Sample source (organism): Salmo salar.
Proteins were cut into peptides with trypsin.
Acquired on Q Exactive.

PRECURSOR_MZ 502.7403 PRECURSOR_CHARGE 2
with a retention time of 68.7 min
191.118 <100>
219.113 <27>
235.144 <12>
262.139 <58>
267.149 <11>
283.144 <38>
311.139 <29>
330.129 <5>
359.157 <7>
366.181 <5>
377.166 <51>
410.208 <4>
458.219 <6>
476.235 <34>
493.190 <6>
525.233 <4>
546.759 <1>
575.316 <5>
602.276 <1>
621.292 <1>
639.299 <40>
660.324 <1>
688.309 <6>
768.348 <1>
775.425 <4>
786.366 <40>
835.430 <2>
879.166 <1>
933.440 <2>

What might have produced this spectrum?
AFFYVDDK, probability 0.99

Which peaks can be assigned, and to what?
y2+ at 262.139, y3+ at 377.166, y4+ at 476.235, y5+ at 639.299, y6+ at 786.366, y7+ at 933.440, b2+ at 219.113, b3+ at 366.181, y3-H2O+ at 359.157, y5-H2O+ at 621.292, y6-H2O+ at 768.348, a2+ at 191.118, int(FY-CO) at 283.144, int(FY) at 311.139, int(VDD) at 330.129, int(FYV) at 410.208, int(YVDD) at 493.190, int(FYVD) at 525.233

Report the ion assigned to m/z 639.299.
mz=639.299; ion=y5+; description=the last 5 residues (YVDDK), charge 1+

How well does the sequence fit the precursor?
The calculated m/z is 502.7398, so the error is +0.9 ppm.

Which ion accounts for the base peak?
For m/z 191.118, the assignment is a2+: the first 2 residues (AF), charge 1+, minus CO.